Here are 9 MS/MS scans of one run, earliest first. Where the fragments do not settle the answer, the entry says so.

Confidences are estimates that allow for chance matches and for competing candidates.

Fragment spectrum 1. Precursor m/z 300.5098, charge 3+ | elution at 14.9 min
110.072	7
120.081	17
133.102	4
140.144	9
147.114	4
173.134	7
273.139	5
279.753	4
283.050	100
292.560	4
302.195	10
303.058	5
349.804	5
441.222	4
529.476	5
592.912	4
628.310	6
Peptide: no reliable match
Measured neutral mass: 898.508 Da

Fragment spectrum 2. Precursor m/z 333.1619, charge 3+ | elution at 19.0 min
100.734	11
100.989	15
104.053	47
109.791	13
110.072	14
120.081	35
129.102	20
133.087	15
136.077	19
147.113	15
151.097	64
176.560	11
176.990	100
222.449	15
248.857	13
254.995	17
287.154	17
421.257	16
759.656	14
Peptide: none found
Measured neutral mass: 996.464 Da

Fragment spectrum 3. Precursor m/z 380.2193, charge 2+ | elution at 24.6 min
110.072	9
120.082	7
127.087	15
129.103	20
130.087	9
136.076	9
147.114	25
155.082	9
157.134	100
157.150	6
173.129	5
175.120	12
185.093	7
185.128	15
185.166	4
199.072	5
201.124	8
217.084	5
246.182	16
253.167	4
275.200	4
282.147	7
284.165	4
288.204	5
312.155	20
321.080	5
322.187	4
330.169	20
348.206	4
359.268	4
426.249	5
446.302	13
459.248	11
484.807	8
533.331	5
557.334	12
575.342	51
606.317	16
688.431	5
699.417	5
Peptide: unassigned
Measured neutral mass: 758.424 Da

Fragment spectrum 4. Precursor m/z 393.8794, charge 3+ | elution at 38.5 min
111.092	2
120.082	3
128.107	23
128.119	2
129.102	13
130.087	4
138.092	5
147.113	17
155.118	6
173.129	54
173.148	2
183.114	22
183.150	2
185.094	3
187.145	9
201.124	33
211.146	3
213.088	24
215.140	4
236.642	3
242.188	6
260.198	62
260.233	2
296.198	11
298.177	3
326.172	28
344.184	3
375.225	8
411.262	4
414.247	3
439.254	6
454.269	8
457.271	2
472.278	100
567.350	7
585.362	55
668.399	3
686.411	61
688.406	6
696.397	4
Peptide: not identified
Measured neutral mass: 1178.616 Da

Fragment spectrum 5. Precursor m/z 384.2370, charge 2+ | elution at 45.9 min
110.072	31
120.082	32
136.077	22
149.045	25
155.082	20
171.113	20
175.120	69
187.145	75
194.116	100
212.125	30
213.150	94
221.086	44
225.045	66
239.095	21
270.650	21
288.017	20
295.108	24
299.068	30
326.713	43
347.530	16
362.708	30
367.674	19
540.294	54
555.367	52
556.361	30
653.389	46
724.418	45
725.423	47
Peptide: GPGRPRK (prob. 45%)
Measured neutral mass: 766.459 Da
Ion assignments:
110.072	31	n/a
120.082	32	n/a
136.077	22	n/a
149.045	25	n/a
155.082	20	b2
171.113	20	n/a
175.120	69	n/a
187.145	75	n/a
194.116	100	n/a
212.125	30	n/a
213.150	94	n/a
221.086	44	n/a
225.045	66	n/a
239.095	21	n/a
270.650	21	n/a
288.017	20	n/a
295.108	24	n/a
299.068	30	n/a
326.713	43	n/a
347.530	16	n/a
362.708	30	n/a
367.674	19	n/a
540.294	54	n/a
555.367	52	n/a
556.361	30	y4
653.389	46	n/a
724.418	45	n/a
725.423	47	n/a

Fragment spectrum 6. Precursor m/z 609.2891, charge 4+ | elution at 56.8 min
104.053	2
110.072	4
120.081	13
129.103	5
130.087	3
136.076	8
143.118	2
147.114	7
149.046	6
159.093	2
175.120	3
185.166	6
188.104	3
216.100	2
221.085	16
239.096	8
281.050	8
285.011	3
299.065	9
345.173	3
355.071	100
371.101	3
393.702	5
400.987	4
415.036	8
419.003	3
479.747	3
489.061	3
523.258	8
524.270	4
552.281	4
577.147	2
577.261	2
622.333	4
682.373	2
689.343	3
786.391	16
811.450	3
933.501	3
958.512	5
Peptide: NTM(+15.99)GLIHNLEM(+15.99)NTFPHFTER (prob. 90%)
Theoretical neutral mass: 2433.1206 Da
Share of listed intensity explained: 19%
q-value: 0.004
Measured neutral mass: 2433.127 Da
Ion assignments:
104.053	2	immonium M
110.072	4	immonium H
120.081	13	immonium F
129.103	5	n/a
130.087	3	n/a
136.076	8	n/a
143.118	2	n/a
147.114	7	n/a
149.046	6	n/a
159.093	2	n/a
175.120	3	y1
185.166	6	n/a
188.104	3	a2
216.100	2	b2
221.085	16	n/a
239.096	8	n/a
281.050	8	n/a
285.011	3	n/a
299.065	9	n/a
345.173	3	y5^2
355.071	100	n/a
371.101	3	n/a
393.702	5	y6^2
400.987	4	n/a
415.036	8	n/a
419.003	3	n/a
479.747	3	n/a
489.061	3	n/a
523.258	8	n/a
524.270	4	n/a
552.281	4	y4
577.147	2	n/a
577.261	2	n/a
622.333	4	n/a
682.373	2	n/a
689.343	3	y5
786.391	16	y6
811.450	3	n/a
933.501	3	n/a
958.512	5	n/a

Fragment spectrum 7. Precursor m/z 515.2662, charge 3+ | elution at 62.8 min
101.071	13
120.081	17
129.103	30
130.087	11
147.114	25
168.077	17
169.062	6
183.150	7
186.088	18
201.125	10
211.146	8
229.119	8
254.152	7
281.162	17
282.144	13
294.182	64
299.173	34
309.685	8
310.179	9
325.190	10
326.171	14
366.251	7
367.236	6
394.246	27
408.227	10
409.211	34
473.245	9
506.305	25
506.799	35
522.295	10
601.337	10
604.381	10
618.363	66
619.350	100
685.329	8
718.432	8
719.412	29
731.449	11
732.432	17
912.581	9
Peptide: unidentified
Measured neutral mass: 1542.777 Da

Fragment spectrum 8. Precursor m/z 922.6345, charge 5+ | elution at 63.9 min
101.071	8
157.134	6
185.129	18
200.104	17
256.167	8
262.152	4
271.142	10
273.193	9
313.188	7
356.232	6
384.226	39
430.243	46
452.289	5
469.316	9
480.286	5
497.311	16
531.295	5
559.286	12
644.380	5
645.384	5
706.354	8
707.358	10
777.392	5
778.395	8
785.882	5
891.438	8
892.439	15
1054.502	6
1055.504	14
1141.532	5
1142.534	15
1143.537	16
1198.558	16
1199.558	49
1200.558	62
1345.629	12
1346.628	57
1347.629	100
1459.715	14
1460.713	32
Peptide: none found
Measured neutral mass: 4608.136 Da
Several fragments fit a peptide of similar m/z: LAAQIFGSYNAFEPASR (2+), giving b2 185.129, b3 256.167, y2 262.152, b4 384.226, y4 430.243, b5 497.311, y5 559.286, b6 644.380, y6 706.354, y7 777.392, y8 891.438, y9 1054.502, y10 1141.532

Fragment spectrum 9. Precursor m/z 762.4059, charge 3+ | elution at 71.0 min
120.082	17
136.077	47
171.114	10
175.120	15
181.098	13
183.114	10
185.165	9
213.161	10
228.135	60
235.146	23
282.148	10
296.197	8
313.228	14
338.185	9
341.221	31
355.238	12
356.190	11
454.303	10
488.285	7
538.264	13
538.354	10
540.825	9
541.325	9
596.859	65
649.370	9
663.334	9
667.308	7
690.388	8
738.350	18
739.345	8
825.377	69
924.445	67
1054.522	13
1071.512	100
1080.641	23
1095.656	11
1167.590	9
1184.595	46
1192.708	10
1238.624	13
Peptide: unidentified
Measured neutral mass: 2284.196 Da
Several fragments fit a peptide of similar m/z: GAVLLFVSAEAEYR (2+), giving y1 175.120, b3 228.135, y2 338.185, b4 341.221, b5 454.303, y4 538.264, y5 667.308, y7 825.377, y8 924.445, y9 1071.512, y10 1184.595

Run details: The sample material stems from Saccharomyces cerevisiae. The study screens AMPylated (and phosphorylated) proteins in yeast mitochondria from wild-type cells and cells lacking the SelO-family AMPylase Fmp40. Percoll-purified mitochondria from both strains were analysed label-free, alongside Trx3-myc pull-downs from both backgrounds. A role for Atp16 serine 29 modification in ATP synthase coupling was then tested with point mutants. Experimental condition: material: mitochondria; genotype: wild type; method: Orbitrap Exploris 480, DDA positive mode. The proteins had been digested by trypsin. For these spectra the fragmentation method was HCD.